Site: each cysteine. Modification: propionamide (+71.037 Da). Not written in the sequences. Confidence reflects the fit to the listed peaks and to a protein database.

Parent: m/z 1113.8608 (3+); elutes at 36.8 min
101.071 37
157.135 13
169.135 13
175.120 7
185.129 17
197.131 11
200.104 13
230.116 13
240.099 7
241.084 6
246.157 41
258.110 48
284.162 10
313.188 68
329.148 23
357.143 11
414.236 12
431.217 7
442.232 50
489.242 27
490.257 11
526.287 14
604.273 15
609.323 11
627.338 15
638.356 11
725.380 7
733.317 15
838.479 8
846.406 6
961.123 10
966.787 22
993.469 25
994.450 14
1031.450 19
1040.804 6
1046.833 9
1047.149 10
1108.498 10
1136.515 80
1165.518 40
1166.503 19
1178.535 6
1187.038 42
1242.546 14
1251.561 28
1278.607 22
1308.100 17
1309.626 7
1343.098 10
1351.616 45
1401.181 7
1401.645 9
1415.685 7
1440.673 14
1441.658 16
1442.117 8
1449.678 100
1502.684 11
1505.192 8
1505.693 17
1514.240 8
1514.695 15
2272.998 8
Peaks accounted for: y1 +R (175.120), y2 +A (246.157), y4 +QD (489.242), y5 +D (604.273), y6 +E (733.317), y7 +I (846.406), y8 +F (993.469), y9 +D (1108.498), y10 +G (1165.518), y11 +L (1278.607), y13 +SH (1502.684), y18^2 (1031.450), y20^2 +PI (1136.515), y21^2 +T (1187.038), y22^2 +E (1251.561), y23^2 +L (1308.100), y24^2 +S (1351.616), y26^2 +PV (1449.678), b2 +IA (185.129), b3 +Q (313.188), b4 +E (442.232), b6 +PV (638.356), b7 +S (725.380), b8 +L (838.479), y21-NH3^2 (1178.535), y22-H2O^2 (1242.546), y24-NH3^2 (1343.098), y26-H2O^2 (1440.673), y27-H2O^2 (1505.192), y27-NH3^2 (1505.693), a2 (157.135), a4 (414.236), internal-PV-CO (169.135), internal-PV (197.131), internal-AQ (200.104), internal-QE-CO (230.116), internal-QE-H2O (240.099), internal-QE (258.110), internal-PVS (284.162), internal-AQE (329.148), internal-SLET (431.217), internal-PVSLE (526.287), internal-PVSLET (627.338), imm(Q) (101.071)
Call: IAQEPVSLETPIGEEEDSHLGDFIEDQDAR (prob. 99%)
Formula: C142H219N37O56
Calculated monoisotopic mass: 3338.5426 Da
Precursor mass error: +5.4 ppm
From protein: RNA polymerase sigma factor SigA (sigA, A0A1M6A647)
Protein positions: 251-280
Precursor neutral mass: 3338.561 Da

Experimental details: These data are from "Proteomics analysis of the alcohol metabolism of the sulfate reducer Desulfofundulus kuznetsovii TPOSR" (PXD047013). Species of origin: Desulfofundulus sp. TPOSR. Sample details: strain: TPOSR (DSM 110707); genome: GCF_011393055.1; material: cells; treatment: lactate (20 mM) as electron donor; time: mid-exponential phase. The proteins were cleaved with trypsin. For these measurements the instrument was Orbitrap Exploris 480 and fragmentation was done by HCD.